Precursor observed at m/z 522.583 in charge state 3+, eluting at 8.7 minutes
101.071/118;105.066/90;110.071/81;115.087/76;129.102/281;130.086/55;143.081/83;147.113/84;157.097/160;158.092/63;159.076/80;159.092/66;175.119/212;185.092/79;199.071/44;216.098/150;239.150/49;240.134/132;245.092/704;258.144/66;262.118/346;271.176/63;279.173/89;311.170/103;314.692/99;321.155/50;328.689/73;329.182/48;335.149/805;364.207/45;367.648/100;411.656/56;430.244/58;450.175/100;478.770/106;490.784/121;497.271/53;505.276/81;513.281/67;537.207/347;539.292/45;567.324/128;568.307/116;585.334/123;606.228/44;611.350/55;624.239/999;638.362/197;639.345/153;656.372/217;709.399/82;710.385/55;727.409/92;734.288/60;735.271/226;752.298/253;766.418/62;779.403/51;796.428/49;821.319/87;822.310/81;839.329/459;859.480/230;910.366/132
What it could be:
- QKSAVAAASQSSDC[Carbamidomethyl]R	very strong, 99%
Mods: carbamidomethylation on C14 | Chemical formula: C60H104N22O25S | Intensity explained: 65% | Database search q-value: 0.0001 | Source protein: Isoform 10 of Sorbin and SH3 domain-containing protein 2 (SORBS2, O94875-10) | Residues: 149-163 | Species: Homo sapiens
Fragment annotation: {"a1": 101.071, "internal-AA-CO": 115.087, "internal-AA": 143.081, "y1-NH3": 158.092, "internal-SA": 159.076, "y1": 175.119, "internal-SQ": 216.098, "b2-H2O": 239.150, "b2-NH3": 240.134, "internal-SAV": 258.144, "b7++": 328.689, "internal-SAVA": 329.182, "y2": 335.149, "b8++": 364.207, "y6-H2O++": 367.648, "y7-NH3++": 411.656, "y3": 450.175, "b5-NH3": 497.271, "y4": 537.207, "b6-H2O": 567.324, "b6-NH3": 568.307, "b6": 585.334, "y5-H2O": 606.228, "y5": 624.239, "b7-H2O": 638.362, "b7-NH3": 639.345, "b7": 656.372, "b8-H2O": 709.399, "b8-NH3": 710.385, "b8": 727.409, "y6-H2O": 734.288, "y6-NH3": 735.271, "y6": 752.298, "b9-H2O": 796.428, "y7-H2O": 821.319, "y7-NH3": 822.310, "y7": 839.329, "y8": 910.366}

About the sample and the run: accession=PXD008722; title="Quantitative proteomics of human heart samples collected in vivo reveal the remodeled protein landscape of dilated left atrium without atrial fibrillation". Sample: Homo sapiens. The sample: material: right atrium biopsy; clinical group: mitral valve regurgitation; fraction: 10. Peptides were generated by digestion with trypsin. The instrument in this experiment was Q Exactive; ions were fragmented by HCD.